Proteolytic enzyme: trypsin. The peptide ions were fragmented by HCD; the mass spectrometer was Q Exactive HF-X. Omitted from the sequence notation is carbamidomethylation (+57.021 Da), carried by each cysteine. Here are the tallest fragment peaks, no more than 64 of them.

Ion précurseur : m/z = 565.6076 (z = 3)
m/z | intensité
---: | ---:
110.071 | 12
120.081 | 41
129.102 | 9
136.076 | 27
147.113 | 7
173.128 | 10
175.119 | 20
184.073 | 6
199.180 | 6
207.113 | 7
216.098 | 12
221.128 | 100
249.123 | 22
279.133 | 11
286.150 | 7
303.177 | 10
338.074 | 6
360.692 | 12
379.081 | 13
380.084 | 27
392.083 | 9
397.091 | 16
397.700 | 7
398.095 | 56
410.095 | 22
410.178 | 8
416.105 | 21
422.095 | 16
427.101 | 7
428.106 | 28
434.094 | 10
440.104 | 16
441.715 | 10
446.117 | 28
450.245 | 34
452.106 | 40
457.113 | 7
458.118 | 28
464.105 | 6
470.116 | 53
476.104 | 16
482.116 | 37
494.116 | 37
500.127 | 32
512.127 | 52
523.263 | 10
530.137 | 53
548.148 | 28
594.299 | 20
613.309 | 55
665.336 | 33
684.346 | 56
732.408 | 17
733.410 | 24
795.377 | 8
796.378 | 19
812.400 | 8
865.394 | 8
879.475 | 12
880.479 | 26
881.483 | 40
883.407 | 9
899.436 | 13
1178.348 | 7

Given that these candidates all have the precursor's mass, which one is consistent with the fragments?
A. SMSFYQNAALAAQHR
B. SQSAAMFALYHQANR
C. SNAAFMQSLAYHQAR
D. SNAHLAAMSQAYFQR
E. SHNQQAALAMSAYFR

SNAHLAAMSQAYFQR, option D. Count the b and y ions that match: 1 for A, 2 for B, 1 for C, 13 for D and 1 for E.

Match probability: 0.99
Annotated peaks: 175.119 [y1]; 303.177 [y2]; 450.245 [y3]; 613.309 [y4]; 684.346 [y5]; 812.400 [y6]; 899.436 [y7]; 410.178 [b4]; 523.263 [b5]; 594.299 [b6]; 665.336 [b7]; 796.378 [b8]; 883.407 [b9]; 286.150 [y2-NH3]; 795.377 [y6-NH3]; 184.073 [b2-H2O]; 865.394 [b9-H2O]; 110.071 [imm H]; 120.081 [imm F]; 136.076 [imm Y]